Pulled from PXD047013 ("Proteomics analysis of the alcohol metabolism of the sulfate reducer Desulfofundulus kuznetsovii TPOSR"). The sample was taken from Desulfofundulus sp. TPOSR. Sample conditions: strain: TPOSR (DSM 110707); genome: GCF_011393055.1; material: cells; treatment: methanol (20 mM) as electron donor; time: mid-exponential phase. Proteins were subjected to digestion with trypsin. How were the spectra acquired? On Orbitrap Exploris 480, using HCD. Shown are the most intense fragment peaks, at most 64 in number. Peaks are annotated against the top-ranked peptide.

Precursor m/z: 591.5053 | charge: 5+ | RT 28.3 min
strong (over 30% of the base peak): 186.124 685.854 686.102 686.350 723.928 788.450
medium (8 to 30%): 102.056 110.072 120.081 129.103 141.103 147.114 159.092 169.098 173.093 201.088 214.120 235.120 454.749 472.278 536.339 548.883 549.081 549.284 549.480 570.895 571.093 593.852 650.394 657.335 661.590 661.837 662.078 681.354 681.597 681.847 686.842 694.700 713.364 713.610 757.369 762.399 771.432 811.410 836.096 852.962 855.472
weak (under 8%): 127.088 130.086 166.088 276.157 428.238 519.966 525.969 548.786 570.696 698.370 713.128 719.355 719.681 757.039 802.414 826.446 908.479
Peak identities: 102.056 E immonium | 110.072 H immonium | 129.103 y1-18 | 130.086 y1-17 | 147.114 y1 | 159.092 W immonium | 186.124 a2 | 214.120 b2 | 276.157 y2 | 454.749 y8^2+ | 472.278 y4 | 548.786 y10^2+ | 548.883 y24^5+ | 549.081 y24^5+ isotope | 549.284 b5 | 694.700 y18^3+ | 698.370 y12^2+ | 762.399 y14^2+ | 771.432 y7 | 802.414 y21^3+ | 826.446 y15^2+ | 836.096 y22^3+ | 908.479 y8
Best hit: NVPHTGHEWLMKGAWLSTHGELPVEK (almost certain)
PTMs: none
Calculated mass: 2952.4705 Da
Error: +6.6 ppm
Intensity explained: 35%
Cleavages seen: 13 of 25
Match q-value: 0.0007
Measured neutral mass: 2952.490 Da